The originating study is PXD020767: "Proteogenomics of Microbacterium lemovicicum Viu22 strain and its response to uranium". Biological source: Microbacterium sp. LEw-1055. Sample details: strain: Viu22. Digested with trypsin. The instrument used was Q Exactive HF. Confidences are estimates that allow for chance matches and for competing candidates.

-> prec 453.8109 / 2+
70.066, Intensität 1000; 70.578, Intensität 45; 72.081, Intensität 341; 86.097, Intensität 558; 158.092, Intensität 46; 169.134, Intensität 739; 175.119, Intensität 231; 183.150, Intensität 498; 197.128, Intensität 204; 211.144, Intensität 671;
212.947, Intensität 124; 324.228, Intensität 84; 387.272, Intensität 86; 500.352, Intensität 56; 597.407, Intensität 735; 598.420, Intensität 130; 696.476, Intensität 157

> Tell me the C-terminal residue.
Arginine, written R.

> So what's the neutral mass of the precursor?
M = (m/z − 1.00728) × 2 = 905.607 Da.

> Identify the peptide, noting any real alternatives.
1. LPVPLIVR (prob. 99%)

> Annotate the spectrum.
70.066 P immonium, 72.081 V immonium, 86.097 L/I immonium, 158.092 y1-17, 169.134 internal PV-28, 175.119 y1, 183.150 a2, 197.128 internal PV, 211.144 b2, 324.228 internal PLI, 387.272 y3, 500.352 y4, 597.407 y5, 696.476 y6

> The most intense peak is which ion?
m/z 70.066 represents P immonium, namely the immonium ion of proline.

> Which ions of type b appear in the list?
b2.